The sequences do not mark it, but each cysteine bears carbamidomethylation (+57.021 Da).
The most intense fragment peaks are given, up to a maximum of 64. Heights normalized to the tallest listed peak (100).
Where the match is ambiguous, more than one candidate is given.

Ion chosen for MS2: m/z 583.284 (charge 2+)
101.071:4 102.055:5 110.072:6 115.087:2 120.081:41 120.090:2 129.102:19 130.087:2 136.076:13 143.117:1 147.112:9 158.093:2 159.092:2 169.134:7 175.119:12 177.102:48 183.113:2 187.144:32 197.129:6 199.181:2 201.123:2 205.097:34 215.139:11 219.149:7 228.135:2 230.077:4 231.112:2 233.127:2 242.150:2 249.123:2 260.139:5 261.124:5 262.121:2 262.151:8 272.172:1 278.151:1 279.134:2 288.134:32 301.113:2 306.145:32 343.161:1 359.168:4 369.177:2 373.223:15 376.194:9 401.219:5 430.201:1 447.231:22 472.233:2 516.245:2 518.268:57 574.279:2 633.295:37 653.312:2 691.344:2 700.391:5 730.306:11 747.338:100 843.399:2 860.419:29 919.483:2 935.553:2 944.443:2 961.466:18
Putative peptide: GFTLNDAANSR [0.99]
Modifications: none
Elemental formula: C48H76N16O18
Calculated mass: 1164.5523 Da
Share of listed intensity explained: 81%
Source protein: Leucine-rich PPR motif-containing protein, mitochondrial (LRPPRC, P42704)
Species: Homo sapiens
Neutral mass: 1164.553 Da
Order taken from the database: G1-F2
Annotated peaks: 175.119 = y1; 262.151 = y2; 376.194 = y3; 447.231 = y4; 518.268 = y5; 633.295 = y6; 747.338 = y7; 860.419 = y8; 961.466 = y9; 205.097 = b2; 306.145 = b3; 158.093 = y1-NH3; 359.168 = y3-NH3; 430.201 = y4-NH3; 730.306 = y7-NH3; 843.399 = y8-NH3; 944.443 = y9-NH3; 472.233 = y9-H2O++; 288.134 = b3-H2O; 401.219 = b4-H2O; 516.245 = b5-NH3; 177.102 = a2; 278.151 = a3; 574.279 = precursor-H2O++; 187.144 = int TL-CO; 197.129 = int TL-H2O; 215.139 = int TL; 228.135 = int LN; 230.077 = int ND; 231.112 = int FT-H2O; 249.123 = int FT; 301.113 = int NDA; 343.161 = int LND; 120.081 = imm F

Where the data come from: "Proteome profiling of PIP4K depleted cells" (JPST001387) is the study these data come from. The sample was obtained from Homo sapiens. Sample conditions: strain: U2OS; material: cells. Proteolysis: trypsin. Recorded on Q Exactive.